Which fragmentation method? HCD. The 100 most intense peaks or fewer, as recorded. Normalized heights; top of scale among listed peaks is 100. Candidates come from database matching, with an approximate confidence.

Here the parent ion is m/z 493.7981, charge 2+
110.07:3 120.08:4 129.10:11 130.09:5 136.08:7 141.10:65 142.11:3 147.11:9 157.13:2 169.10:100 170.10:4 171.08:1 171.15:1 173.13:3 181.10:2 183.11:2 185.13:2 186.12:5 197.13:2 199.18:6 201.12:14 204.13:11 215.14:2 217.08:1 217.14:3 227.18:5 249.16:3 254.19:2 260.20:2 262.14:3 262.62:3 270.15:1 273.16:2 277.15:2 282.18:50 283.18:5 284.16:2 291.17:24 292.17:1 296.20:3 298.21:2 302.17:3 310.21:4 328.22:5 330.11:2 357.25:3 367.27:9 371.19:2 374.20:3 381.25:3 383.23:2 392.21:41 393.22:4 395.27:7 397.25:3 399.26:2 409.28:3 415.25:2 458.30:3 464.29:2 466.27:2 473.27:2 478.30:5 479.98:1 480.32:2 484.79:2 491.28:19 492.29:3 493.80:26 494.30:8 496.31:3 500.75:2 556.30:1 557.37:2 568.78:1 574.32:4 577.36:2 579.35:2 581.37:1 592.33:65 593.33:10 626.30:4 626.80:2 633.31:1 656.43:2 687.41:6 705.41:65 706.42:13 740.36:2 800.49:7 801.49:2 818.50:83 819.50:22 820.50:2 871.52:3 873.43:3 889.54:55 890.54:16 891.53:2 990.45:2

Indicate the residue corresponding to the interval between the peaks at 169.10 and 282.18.
A residue mass of 113.08, that of leucine or isoleucine (L/I), matches the observed gap of 113.08.

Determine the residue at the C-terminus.
Lysine, written K.

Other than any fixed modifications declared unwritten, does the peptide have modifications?
Nope.

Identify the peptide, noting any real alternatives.
PALLTVTSGK [very high, 99%]

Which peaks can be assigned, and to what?
147.11  y1
204.13  y2
291.17  y3
392.21  y4
491.28  y5
592.33  y6
705.41  y7
818.50  y8
889.54  y9
169.10  b2
282.18  b3
395.27  b4
496.31  b5
129.10  y1-H2O
130.09  y1-NH3
186.12  y2-H2O
273.16  y3-H2O
374.20  y4-H2O
473.27  y5-H2O
574.32  y6-H2O
687.41  y7-H2O
800.49  y8-H2O
871.52  y9-H2O
478.30  b5-H2O
141.10  a2
254.19  a3
367.27  a4
484.79  prec-H2O++
493.80  prec++
157.13  int AL-CO
173.13  int TV-CO
183.11  int TV-H2O
185.13  int AL
197.13  int LT-H2O
199.18  int LL-CO
201.12  int TV
215.14  int LT
227.18  int LL
284.16  int TVT-H2O
298.21  int ALL
302.17  int TVT
310.21  int LLT-H2O
328.22  int LLT
399.26  int ALLT
415.25  int LTVT
142.11  a2 iso1
170.10  b2 iso1
283.18  b3 iso1
292.17  y3 iso1
393.22  y4 iso1
492.29  y5 iso1
494.30  prec++ iso1
593.33  y6 iso1
706.42  y7 iso1
801.49  y8-H2O iso1
819.50  y8 iso1
820.50  y8 iso2
890.54  y9 iso1

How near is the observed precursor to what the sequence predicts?
The mass error is +0.9 ppm, as the calculated m/z is 493.7977.